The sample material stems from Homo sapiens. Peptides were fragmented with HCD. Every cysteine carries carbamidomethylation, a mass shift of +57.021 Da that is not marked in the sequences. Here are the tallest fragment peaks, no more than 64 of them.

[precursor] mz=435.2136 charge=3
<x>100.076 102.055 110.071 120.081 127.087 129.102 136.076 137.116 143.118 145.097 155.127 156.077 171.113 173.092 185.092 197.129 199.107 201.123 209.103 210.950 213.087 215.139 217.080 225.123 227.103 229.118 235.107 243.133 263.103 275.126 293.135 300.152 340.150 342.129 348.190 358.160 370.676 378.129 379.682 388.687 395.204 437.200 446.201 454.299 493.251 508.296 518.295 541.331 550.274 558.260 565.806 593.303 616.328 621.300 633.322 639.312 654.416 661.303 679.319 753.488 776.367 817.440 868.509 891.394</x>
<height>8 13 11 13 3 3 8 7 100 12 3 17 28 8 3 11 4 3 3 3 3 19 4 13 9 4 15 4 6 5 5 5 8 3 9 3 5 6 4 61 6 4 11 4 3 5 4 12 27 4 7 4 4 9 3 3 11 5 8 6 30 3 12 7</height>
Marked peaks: imm. E = 102.06 | imm. H = 110.07 | a2 = 143.12 | y1 = 156.08 | b2 = 171.11 | int(DP-CO) = 185.09 | int(PE-CO) = 199.11 | int(SL) = 201.12 | int(DP) = 213.09 | int(LE-CO) = 215.14 | int(LE-H2O) = 225.12 | int(PE) = 227.10 | int(LD) = 229.12 | int(LE) = 243.13 | y2-H2O = 275.13 | y2 = 293.14 | b3 = 300.15 | int(ELD-H2O) = 340.15 | int(DPE) = 342.13 | int(ELD) = 358.16 | y7-H2O^2 = 379.68 | y7^2 = 388.69 | int(GSLH) = 395.20 | y8-H2O^2 = 437.20 | y8^2 = 446.20 | y4 = 493.25 | y5 = 550.27 | y10-H2O^2 = 558.26 | int(PEGSLH) = 621.30 | y6-H2O = 661.30 | y6 = 679.32 | y7 = 776.37 | y8 = 891.39
First choice: GLELDPEGSLHH
Confidence: 0.99
Chemical formula: C56H86N16O20; Precursor error: -1.1 ppm; Protein match: Integrin alpha-5 (ITGA5, P08648); Position in protein: 879-890; Organism: Homo sapiens; Precursor neutral mass: 1302.619 Da; Order taken from the database: G1-L2, S9-L10